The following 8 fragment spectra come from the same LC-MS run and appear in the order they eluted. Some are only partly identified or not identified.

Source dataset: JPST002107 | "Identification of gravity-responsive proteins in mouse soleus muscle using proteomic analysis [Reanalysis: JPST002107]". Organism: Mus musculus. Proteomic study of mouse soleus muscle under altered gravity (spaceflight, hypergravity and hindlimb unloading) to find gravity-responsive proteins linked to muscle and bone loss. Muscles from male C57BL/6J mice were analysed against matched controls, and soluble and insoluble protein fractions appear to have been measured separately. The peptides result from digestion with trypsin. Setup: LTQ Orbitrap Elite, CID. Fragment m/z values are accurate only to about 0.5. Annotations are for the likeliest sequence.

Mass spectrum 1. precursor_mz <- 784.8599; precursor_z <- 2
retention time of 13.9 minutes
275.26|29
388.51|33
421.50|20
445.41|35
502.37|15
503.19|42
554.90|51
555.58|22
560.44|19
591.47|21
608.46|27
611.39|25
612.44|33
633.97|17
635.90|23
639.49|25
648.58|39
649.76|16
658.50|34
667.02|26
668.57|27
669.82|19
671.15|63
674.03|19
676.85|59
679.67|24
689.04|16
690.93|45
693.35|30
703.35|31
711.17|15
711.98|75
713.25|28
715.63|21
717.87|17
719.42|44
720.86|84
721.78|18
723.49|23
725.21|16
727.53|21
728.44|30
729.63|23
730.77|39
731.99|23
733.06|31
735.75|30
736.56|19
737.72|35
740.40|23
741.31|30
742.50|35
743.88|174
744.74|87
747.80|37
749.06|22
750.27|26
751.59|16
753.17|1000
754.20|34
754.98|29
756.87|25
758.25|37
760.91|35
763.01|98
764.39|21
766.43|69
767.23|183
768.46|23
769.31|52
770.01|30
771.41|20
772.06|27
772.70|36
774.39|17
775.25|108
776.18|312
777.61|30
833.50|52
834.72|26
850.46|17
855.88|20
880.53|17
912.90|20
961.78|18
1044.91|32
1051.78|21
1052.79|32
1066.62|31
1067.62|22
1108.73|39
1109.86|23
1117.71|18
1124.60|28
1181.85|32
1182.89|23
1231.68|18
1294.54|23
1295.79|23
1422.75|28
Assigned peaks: no ion series assigned
Match: unidentified

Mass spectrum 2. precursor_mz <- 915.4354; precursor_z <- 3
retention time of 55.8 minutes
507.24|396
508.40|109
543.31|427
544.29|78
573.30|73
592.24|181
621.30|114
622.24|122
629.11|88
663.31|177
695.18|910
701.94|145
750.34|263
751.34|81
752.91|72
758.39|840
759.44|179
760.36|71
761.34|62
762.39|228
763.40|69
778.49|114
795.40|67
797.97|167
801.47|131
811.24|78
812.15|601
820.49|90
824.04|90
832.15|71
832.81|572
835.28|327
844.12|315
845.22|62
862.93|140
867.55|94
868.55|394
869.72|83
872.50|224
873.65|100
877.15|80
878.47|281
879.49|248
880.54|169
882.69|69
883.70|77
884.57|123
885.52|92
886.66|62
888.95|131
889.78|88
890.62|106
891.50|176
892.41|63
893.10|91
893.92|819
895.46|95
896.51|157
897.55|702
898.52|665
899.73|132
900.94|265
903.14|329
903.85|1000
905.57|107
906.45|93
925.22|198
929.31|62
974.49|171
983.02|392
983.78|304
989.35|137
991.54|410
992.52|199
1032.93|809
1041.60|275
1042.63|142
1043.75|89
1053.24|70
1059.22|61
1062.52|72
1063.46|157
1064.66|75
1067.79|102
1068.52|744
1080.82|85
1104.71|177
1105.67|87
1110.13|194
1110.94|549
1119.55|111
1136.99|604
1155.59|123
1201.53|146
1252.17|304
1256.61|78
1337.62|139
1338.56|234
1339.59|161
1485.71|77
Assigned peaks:
507.24  y4
622.24  y5 +D
695.18  y11^2+
752.91  y12^2+ +D
832.81  y13^2+ +C[Carbamidomethyl]
890.62  y14^2+ +D
1032.93  y17^2+ +VEG
1068.52  y18^2+ +A
1136.99  y19^2+ +H
758.39  y19^3+
1201.53  y20^2+ +E
1252.17  y21^2+ +T
835.28  y21^3+
820.49  b14^2+
877.15  b15^2+ +I
1119.55  b19^2+
592.24  b5-17
663.31  b6-17
762.39  b7-17
891.50  b8-17
1063.46  b10-17
974.49  y8-18 or y16-18^2+
508.40  y4 M+1
763.40  b7-17 M+1
892.41  b8-17 M+1
Match: QLTEHAVEGDC[Carbamidomethyl]DFHILKQ[Deamidated]DGQFR (0.35); QLTEHAVEGDC[Carbamidomethyl]DFHILKQDGQFR picked at isotope +1 (0.15); something unlisted (0.50)

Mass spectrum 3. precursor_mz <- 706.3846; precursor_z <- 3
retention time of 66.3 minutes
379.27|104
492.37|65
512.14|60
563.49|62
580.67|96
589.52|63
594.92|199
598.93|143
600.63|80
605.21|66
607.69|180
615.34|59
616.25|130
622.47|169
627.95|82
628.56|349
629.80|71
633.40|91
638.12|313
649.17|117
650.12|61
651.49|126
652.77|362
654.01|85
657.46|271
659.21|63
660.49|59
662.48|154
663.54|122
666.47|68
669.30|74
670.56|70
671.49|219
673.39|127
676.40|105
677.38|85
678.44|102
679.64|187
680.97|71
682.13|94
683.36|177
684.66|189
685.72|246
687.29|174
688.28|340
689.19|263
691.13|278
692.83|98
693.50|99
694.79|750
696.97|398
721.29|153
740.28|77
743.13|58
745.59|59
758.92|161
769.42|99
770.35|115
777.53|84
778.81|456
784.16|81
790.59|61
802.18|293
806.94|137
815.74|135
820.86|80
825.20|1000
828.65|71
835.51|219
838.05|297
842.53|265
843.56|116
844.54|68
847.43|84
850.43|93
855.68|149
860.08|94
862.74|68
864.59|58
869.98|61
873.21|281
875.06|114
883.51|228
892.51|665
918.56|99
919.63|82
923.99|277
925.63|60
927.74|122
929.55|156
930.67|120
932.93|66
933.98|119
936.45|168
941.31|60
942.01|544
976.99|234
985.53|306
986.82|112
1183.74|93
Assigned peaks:
616.25  y5
745.59  y6 +E
842.53  y7 +P
929.55  y8 +S
671.49  y11^2+ +KHF
778.81  y13^2+ +DV
892.51  y15^2+ +N[Deamidated]L
942.01  y16^2+ +V
628.56  y16^3+
985.53  y17^2+ +S
594.92  b10^2+
638.12  b11^2+ +S
936.45  b16^2+
659.21  b6-18
843.56  y7 M+1
Match: FSVN[Deamidated]LDVKHFSPEELKVK (0.35); something unlisted (0.65)

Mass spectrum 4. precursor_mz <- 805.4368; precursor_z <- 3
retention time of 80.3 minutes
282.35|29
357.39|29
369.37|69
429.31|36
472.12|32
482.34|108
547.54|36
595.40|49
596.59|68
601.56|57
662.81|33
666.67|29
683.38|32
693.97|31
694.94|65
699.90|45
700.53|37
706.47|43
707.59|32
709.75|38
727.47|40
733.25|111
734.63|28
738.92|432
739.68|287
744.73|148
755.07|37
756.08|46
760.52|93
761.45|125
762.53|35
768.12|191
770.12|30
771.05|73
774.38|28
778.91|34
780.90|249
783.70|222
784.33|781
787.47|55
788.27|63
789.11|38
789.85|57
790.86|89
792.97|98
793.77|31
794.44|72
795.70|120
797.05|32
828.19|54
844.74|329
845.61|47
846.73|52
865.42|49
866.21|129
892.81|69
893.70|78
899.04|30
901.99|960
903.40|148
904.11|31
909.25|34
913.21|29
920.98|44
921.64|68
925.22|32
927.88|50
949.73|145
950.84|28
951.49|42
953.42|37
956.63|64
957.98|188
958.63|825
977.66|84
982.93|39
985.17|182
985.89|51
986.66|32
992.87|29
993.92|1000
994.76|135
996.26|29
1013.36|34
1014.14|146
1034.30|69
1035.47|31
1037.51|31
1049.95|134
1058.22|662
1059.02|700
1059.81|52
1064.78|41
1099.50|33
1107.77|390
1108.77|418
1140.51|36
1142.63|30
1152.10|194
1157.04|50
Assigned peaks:
357.39  y3 +PLK
683.38  y5 +YY
744.73  y12^2+
844.74  y14^2+ +SL
957.98  y16^2+ +LN
993.92  y17^2+ +A
1058.22  y18^2+ +E
1107.77  y19^2+ +V
738.92  y19^3+
768.12  y20^3+ +S
429.31  b4
727.47  b7 +ALN
482.34  b5-18
Match: LSVEALNSLTGEFKGK[Carbamidomethyl]YYPLK (0.35); LSVEALNSLTGEFK[Carbamidomethyl]GKYYPLK (0.25); LSVEALNSLTGE[Carbamidomethyl]FKGKYYPLK (0.15); something unlisted (0.25)

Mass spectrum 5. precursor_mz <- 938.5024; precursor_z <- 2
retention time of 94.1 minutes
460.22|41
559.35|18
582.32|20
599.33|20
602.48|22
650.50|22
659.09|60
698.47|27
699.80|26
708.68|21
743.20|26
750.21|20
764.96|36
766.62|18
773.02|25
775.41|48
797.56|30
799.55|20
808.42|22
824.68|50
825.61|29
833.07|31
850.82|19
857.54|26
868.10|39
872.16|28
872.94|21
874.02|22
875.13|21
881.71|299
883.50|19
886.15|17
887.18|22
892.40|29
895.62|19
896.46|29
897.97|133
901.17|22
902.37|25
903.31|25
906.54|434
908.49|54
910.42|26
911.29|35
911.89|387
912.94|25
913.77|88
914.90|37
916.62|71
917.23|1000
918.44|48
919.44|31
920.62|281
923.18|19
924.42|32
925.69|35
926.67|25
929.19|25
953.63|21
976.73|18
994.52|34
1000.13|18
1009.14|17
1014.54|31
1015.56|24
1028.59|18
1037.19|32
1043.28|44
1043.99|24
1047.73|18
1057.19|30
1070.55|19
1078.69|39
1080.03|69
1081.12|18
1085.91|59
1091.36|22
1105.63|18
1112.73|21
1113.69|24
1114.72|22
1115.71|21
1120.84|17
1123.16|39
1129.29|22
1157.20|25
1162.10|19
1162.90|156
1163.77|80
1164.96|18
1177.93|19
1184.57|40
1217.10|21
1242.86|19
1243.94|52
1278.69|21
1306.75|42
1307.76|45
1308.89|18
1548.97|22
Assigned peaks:
460.22  y4
1307.76  y11
881.71  y15^2+
698.47  b6
797.56  b7 +V
1308.89  y11 M+1
Match: NLVNKEVMQ[Deamidated]M[Oxidation]LVELAK (0.30); NLVN[Deamidated]KEVMQM[Oxidation]LVELAK (0.05); something unlisted (0.65)

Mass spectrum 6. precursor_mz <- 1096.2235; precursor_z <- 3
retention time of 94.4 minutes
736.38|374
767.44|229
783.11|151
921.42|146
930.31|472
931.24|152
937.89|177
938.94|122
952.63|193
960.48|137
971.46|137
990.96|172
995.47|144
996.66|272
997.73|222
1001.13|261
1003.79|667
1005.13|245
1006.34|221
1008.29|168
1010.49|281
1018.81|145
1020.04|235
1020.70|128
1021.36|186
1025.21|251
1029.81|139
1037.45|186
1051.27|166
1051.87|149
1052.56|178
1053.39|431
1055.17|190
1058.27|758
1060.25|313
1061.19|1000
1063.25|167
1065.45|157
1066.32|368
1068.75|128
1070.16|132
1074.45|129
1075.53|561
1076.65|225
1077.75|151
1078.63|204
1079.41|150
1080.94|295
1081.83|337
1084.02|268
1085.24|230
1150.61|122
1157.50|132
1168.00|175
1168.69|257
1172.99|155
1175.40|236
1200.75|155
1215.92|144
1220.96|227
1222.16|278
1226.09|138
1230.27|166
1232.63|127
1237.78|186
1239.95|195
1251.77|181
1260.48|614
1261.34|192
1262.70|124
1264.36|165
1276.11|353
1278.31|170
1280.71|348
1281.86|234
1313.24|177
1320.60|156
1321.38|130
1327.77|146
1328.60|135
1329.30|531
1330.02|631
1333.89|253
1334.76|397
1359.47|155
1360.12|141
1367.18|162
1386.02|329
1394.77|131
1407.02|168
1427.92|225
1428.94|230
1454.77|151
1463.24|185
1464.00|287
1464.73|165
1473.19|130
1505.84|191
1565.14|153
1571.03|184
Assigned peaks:
736.38  y6
1053.39  y9 +TTD
1280.71  y11 +LN
1075.53  y18^2+
1260.48  y22^2+
1329.30  y23^2+ +H
1386.02  y24^2+ +I
1058.27  y28^3+
767.44  b7
930.31  b17^2+
1003.79  b18^2+ +F
1060.25  b19^2+ +L
1276.11  b23^2+
1571.03  b28^2+
952.63  y8 or y16-18^2+
1281.86  y11 M+1
Match: DLAGC[Carbamidomethyl]IHGLSNVKLN[Deamidated]EHFLNTTDFLDTIK (0.30); DLAGC[Carbamidomethyl]IHGLSN[Deamidated]VKLNEHFLNTTDFLDTIK (0.25); DLAGC[Carbamidomethyl]IHGLSNVKLNEHFLN[Deamidated]TTDFLDTIK (0.20); DLAGC[Carbamidomethyl]IHGLSNVKLNEHFLNTTDFLDTIK picked at isotope +1 (0.15)
Species: Mus musculus

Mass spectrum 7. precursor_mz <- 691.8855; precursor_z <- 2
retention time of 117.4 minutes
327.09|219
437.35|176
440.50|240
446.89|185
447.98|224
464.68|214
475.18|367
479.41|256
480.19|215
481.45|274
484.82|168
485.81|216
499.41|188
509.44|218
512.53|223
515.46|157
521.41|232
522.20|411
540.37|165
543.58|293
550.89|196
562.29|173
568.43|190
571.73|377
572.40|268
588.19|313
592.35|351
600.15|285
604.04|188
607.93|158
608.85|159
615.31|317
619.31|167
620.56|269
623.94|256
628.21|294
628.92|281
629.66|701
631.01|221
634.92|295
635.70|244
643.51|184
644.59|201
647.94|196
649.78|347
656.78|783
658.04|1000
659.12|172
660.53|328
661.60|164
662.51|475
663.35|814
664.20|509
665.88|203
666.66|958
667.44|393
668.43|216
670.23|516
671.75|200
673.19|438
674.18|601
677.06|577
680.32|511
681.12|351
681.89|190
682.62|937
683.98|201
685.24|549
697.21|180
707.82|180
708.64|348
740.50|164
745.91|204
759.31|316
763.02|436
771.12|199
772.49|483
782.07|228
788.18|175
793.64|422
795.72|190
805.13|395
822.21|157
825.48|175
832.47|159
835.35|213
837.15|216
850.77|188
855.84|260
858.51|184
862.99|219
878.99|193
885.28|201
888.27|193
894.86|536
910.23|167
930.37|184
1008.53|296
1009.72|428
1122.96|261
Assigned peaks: no ion series assigned
Match: no confident match

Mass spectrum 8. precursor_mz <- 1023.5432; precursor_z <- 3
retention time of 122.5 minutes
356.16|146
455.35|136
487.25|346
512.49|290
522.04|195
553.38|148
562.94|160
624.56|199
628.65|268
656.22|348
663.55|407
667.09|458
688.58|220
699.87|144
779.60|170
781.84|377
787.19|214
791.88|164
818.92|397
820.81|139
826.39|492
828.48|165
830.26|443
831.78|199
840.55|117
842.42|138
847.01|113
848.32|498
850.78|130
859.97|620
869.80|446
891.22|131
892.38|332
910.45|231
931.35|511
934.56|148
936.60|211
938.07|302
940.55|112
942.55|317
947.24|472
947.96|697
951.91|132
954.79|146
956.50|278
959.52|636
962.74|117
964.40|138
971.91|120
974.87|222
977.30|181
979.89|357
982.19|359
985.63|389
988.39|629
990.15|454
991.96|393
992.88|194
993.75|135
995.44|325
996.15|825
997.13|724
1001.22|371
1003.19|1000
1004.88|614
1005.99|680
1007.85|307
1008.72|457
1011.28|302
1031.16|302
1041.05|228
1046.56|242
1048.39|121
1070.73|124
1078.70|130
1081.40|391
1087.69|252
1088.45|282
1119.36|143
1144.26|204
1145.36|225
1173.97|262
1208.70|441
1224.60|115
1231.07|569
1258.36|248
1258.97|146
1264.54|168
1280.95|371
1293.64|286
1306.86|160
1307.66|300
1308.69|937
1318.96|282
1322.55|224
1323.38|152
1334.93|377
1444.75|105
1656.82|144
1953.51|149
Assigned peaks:
512.49  y13^3+
831.78  y14^2+ +Q
938.07  y16^2+ +IV
995.44  y17^2+ +D
1031.16  y18^2+ +A
1087.69  y19^2+ +L
1144.26  y20^2+ +L
1208.70  y21^2+ +E
1258.36  y22^2+ +V
1307.66  y23^2+ +V
947.24  y25^3+ +PK
553.38  b5
1078.70  b10
1306.86  b12 +DI
1318.96  b24^2+
Match: DLPKVVELLADIVQNSSLEDSQIEKER picked at isotope +1 (0.99)
Theoretical neutral mass: 3066.6085 Da | Bond coverage: 13 of 26 | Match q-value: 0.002 | Species: Mus musculus